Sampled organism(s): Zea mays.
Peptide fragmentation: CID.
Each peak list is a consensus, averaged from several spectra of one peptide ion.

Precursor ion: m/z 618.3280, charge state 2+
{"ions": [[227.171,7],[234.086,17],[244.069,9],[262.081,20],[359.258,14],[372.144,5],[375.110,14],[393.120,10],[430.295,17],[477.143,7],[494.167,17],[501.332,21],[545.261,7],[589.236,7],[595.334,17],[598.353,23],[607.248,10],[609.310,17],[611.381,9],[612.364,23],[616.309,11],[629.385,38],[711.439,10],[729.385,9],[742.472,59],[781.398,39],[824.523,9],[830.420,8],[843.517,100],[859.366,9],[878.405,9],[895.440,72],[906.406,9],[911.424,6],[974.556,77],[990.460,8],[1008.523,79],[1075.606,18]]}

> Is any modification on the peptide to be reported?
Yes. The peptide carries the following: carbamidomethylation on C1.

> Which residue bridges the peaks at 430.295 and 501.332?
The interval measures 71.037 and matches alanine (A), residue mass 71.037.

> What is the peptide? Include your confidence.
1. C(+57.02)TMTLQAALVK (confidence 0.99)

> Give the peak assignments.
234.086 → a2
244.069 → b2-H2O
262.081 → b2
359.258 → y3
375.110 → b3-H2O
393.120 → b3
430.295 → y4
494.167 → b4
501.332 → y5
589.236 → b5-H2O
607.248 → b5
609.310 → prec-H2O++
612.364 → y6-NH3
629.385 → y6
742.472 → y7
843.517 → y8
859.366 → b8-H2O
974.556 → y9
990.460 → b9
1075.606 → y10

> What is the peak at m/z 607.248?
Ion: b5. m/z: 607.248. Corresponds to the first 5 residues (CTMTL), charge 1+.

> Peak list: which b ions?
b2, b3, b4, b5 and b9.

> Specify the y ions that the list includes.
y3, y4, y5, y6, y7, y8, y9 and y10.